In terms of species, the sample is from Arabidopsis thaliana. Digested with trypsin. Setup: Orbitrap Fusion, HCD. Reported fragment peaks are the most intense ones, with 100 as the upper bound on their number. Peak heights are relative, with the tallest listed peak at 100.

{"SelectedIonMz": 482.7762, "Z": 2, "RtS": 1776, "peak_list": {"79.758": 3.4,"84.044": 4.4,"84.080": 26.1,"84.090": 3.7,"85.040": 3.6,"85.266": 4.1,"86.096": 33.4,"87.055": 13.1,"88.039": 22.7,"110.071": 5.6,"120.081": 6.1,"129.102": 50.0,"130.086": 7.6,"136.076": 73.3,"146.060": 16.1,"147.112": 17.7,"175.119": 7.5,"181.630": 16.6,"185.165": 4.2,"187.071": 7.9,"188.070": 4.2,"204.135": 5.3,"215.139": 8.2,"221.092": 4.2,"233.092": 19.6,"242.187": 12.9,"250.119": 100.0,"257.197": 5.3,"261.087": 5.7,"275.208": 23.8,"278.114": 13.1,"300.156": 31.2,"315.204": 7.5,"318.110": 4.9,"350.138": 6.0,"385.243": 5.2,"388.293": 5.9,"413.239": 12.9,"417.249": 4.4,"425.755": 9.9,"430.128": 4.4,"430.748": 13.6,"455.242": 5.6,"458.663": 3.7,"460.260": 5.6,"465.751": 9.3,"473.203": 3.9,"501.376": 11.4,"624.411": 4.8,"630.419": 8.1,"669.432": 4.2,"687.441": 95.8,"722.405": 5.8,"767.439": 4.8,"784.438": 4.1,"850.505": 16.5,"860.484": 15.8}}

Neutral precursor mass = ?
963.538 Da, obtained as 2 × (m/z − 1.00728).

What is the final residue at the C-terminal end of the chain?
Lysine, i.e. K.

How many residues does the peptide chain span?
The peptide has 8 residues.

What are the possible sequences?
NYGELLKK (confident, 99%)

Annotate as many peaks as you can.
m/z 250.119: a2
m/z 687.441: y6
m/z 136.076: immonium Y
m/z 129.102: y1-H2O
m/z 86.096: immonium L/I
m/z 300.156: int. GEL
m/z 84.080: immonium K-NH3
m/z 275.208: y2
m/z 147.112: y1
m/z 850.505: y7
m/z 278.114: b2
m/z 87.055: a1
m/z 413.239: int. GELL
m/z 242.187: int. LK
m/z 501.376: y4
m/z 425.755: y7²⁺
m/z 630.419: y5
m/z 187.071: int. GE
m/z 130.086: y1-NH3
m/z 350.138: int. YGE
m/z 388.293: y3
m/z 261.087: b2-NH3
m/z 257.197: y2-H2O
m/z 318.110: b3-NH3
m/z 84.044: immonium E-H2O
m/z 669.432: y6-H2O
m/z 221.092: int. YG

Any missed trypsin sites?
1 missed, following K7.